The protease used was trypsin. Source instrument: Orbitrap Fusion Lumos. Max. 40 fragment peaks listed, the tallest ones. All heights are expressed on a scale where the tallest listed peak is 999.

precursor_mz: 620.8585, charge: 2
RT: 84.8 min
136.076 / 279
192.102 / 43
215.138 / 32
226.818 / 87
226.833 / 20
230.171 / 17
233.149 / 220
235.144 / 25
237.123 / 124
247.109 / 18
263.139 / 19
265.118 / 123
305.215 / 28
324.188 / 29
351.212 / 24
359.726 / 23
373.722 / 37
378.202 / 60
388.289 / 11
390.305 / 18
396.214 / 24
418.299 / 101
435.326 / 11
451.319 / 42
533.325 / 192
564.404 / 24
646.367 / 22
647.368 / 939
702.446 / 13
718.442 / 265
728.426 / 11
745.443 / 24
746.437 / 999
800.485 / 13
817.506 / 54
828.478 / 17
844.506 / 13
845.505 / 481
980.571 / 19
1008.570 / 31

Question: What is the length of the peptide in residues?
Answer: It contains 8 residues.

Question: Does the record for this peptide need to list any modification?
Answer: Yes, the peptide carries a TMTpro tag on the N-terminus.

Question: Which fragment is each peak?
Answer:
y2 +TL 233.149
y3 +Y 396.214
b1 +[TMTpro]-L 418.299
b2 +D 533.325
b3 +N 647.368
b4 +V 746.437
b5 +V 845.505
b6 +Y 1008.570
y2-18 215.138
y3-18 378.202
b4-18 728.426
b5-17 828.478
a1 390.305
a4 718.442
a5 817.506
a6 980.571
int VY-28 235.144
int YT-28 237.123
int YT-18 247.109
int VY 263.139
int YT 265.118
imm Y 136.076
tag ion 305.215

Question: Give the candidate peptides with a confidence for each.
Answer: [TMTpro]-LDNVVYTL, probability 0.99